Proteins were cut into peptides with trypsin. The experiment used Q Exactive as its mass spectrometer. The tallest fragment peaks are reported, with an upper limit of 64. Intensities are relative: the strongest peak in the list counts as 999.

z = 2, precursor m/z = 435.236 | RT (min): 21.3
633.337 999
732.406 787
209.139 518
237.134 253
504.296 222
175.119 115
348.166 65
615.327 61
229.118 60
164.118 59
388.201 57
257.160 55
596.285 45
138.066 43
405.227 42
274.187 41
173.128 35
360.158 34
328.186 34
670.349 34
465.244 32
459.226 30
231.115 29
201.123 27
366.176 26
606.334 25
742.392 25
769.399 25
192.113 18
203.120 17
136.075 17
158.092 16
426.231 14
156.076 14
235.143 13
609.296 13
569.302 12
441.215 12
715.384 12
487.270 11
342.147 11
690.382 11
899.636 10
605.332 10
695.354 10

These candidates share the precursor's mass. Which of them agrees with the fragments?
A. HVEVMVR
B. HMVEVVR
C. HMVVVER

A

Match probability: 99%
Explained peaks: 158.092 y1-NH3+ | 175.119 y1+ | 201.123 int(VE-CO) | 203.120 int(VM-CO) | 209.139 a2+ | 229.118 int(VE) | 231.115 int(VM) | 237.134 b2+ | 257.160 y2-NH3+ | 274.187 y2+ | 328.186 int(VEV) | 342.147 int(EVM-H2O) | 348.166 b3-H2O+ | 360.158 int(EVM) | 366.176 b3+ | 388.201 y3-NH3+ | 405.227 y3+ | 426.231 parent-H2O++ | 459.226 int(VEVM) | 465.244 b4+ | 487.270 y4-NH3+ | 504.296 y4+ | 596.285 b5+ | 615.327 y5-H2O+ | 633.337 y5+ | 695.354 b6+ | 715.384 y6-NH3+ | 732.406 y6+